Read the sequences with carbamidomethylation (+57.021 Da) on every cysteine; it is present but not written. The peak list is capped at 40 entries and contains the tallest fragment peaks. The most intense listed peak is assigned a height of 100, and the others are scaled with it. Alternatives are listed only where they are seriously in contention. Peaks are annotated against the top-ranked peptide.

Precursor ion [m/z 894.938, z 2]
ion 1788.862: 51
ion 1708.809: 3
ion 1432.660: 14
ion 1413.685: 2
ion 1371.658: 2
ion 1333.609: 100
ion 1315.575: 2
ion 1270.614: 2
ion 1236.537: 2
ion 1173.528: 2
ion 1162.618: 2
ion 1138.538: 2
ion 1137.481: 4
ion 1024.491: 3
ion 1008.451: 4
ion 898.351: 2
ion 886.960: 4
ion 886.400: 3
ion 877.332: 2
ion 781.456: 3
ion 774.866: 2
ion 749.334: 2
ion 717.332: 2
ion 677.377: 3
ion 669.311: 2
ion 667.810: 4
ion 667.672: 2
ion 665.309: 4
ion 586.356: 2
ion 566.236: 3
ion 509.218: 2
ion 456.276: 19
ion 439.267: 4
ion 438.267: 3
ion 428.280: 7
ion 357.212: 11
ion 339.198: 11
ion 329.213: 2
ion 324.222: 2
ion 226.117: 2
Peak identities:
  1333.609 y12
  456.276 b5
  1432.660 y13
  339.198 b4-H2O
  357.212 b4
  1137.481 y10
  1008.451 y9
  665.309 y6
  781.456 b8
  438.267 b5-H2O
  566.236 y5
  1236.537 y11
  1315.575 y12-H2O
  877.332 y8-H2O
  509.218 y4
  226.117 b3-H2O
Peptide candidates:
1. GVSIVPVEIDDVGMCAK (firm, 99%)
Mods: only the fixed ones
Elemental formula: C76H129N19O26S2
Cleavages seen: 8 of 16
Order not shown by the fragments: G1-I4, I9-D11, M14-K17

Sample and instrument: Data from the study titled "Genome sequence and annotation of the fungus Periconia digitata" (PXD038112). Species sampled: Periconia digitata. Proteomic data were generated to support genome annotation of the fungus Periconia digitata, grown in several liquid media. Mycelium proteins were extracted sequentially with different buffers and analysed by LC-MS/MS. Recorded for this sample: strain: Y3 (CNCM I-4278); material: mycelium. Proteins were digested with trypsin. The measurements were made on timsTOF Pro.